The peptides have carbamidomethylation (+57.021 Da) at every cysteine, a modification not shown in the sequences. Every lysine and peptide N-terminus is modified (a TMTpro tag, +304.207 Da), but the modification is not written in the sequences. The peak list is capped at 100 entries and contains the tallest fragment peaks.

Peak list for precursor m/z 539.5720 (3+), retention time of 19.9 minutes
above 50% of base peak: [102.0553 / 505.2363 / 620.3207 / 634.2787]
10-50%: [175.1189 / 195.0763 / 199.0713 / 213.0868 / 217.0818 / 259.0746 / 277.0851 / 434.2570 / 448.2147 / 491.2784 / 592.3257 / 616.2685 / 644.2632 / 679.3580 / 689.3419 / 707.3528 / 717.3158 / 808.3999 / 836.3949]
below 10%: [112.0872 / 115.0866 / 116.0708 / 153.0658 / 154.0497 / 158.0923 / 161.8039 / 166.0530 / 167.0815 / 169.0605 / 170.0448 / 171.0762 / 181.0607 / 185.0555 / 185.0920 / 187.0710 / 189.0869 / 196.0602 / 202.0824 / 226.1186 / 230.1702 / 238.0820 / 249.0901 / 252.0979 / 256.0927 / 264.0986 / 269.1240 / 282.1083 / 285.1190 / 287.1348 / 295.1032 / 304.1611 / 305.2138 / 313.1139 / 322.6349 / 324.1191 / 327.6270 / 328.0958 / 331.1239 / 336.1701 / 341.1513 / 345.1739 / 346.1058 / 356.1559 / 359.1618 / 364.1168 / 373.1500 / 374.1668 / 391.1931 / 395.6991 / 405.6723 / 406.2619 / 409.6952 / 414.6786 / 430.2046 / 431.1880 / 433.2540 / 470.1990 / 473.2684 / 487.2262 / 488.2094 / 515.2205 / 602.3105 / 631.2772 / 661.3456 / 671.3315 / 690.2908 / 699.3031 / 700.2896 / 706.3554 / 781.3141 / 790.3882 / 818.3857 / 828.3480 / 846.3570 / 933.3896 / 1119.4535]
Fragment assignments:
ion	m/z
E immonium	102.06
R-NH3 immonium	112.09
y1-NH3	158.09
int(GE-H2O)	169.06
y1	175.12
int(GE)	187.07
int(ES-CO)	189.09
int(ES-H2O)	199.07
int(GGS)	202.08
int(ES)	217.08
int(EM(+15.99)-CO)	249.09
int(EM(+15.99)-H2O)	259.07
int(EM(+15.99))	277.09
y2-NH3	287.13
y2	304.16
whole tag	305.21
int(EGGS)	331.12
int(SEM(+15.99)-H2O)	346.11
int(SEM(+15.99))	364.12
y3-NH3	374.17
y3	391.19
a1	406.26
y4-H2O	430.20
y4-NH3	431.19
b1	434.26
y4	448.21
b2-H2O	473.27
y5-H2O	487.23
y5-NH3	488.21
b2	491.28
y5	505.24
a3	592.33
b3-H2O	602.31
y6-H2O	616.27
b3	620.32
y6	634.28
a4	679.36
b4-H2O	689.34
b4	707.35
y7-CH4SO	717.32
y7	781.31
a5	808.40
b5-H2O	818.39
b5	836.39
y8-CH4SO	846.36
y9-CH4SO	933.39
y11-CH4SO	1119.45
Leading candidate: EGESEM(+15.99)EGGSER (prob. 99%)
PTMs: oxidation on M6
Chemical formula: C56[13C]7H102N16[15N]2O29S
Explained intensity: 79%
Cleavages seen: 11 of 11
Protein: Transcription elongation factor A protein-like 4 (TCEAL4, Q96EI5)
Organism: Homo sapiens

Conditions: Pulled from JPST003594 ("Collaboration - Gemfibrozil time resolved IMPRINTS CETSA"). Biological source: Homo sapiens. Recorded for this sample: strain: PC3; fraction: 7. Peptides were produced with trypsin as the protease. Instrument: Q Exactive (fragmentation by HCD).